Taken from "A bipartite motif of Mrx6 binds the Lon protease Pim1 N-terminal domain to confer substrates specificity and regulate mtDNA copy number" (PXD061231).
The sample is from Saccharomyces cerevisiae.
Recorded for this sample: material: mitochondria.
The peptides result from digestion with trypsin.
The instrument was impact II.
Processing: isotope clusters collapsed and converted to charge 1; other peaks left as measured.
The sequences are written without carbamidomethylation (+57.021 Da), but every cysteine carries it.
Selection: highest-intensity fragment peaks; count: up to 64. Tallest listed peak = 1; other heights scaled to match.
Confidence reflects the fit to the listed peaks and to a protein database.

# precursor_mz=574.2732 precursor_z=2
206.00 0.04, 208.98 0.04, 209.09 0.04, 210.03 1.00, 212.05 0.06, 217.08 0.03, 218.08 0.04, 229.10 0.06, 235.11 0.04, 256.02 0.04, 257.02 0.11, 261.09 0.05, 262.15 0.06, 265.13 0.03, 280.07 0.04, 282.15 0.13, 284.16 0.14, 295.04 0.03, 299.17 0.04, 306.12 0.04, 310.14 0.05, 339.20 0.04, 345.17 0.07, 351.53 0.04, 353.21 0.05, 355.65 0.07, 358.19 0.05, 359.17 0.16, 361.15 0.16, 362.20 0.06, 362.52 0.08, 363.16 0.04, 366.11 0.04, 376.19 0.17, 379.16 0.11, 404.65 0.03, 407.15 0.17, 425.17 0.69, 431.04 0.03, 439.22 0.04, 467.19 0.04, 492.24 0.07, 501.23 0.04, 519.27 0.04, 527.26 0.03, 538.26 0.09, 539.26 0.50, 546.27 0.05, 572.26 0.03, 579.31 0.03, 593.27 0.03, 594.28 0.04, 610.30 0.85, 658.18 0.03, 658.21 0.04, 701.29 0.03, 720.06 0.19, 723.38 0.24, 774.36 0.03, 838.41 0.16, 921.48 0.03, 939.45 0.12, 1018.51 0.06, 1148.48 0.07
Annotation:
209.09: b2
217.08: int. TD
235.11: int. AY
262.15: y2
310.14: b3
358.19: y3-H2O
359.17: y3-NH3
376.19: y3
407.15: b4-H2O
425.17: b4
538.26: b5
539.26: y4
593.27: y5-NH3
610.30: y5
723.38: y6
838.41: y7
939.45: y8
1018.51: y9-H2O
Best hit: [Gln->pyro-Glu]-QPTDLAYNSR (prob. 99%)
Matched intensity: 50%
Backbone bonds with an ion: 7 of 9
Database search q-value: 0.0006
Organism: Saccharomyces cerevisiae
Residues whose order the peaks leave open: Q1-P2, S9-R10